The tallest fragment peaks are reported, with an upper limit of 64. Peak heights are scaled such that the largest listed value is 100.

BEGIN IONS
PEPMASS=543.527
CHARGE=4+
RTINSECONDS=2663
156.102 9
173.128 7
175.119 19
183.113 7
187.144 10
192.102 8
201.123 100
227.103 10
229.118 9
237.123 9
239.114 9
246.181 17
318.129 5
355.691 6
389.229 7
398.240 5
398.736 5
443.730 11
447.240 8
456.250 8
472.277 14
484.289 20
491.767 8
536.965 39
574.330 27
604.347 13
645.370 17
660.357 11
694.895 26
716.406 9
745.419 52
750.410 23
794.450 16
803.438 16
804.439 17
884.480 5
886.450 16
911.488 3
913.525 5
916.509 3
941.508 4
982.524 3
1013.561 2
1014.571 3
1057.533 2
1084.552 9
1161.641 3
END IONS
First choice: DIYTIDHTKPTPESTPEVK 90%
Mods: none; Chemical formula: C96H151N23O34; Monoisotopic mass: 2170.0794 Da; Matched intensity: 30%
Fragment ions: 201.12 -> a2 | 229.12 -> b2 | 246.18 -> y2 | 318.13 -> int(EST) | 443.73 -> y8(2+) | 472.28 -> y4 | 660.36 -> y6 | 886.45 -> y8 | 1084.55 -> y10

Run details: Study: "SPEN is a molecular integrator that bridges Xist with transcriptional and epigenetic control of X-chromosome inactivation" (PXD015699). Species of origin: Mus musculus. Sample details: material: nuclear extract; extract: GFP-trap immunoprecipitate. The peptides result from digestion with trypsin. Acquired on Q Exactive HF-X with HCD.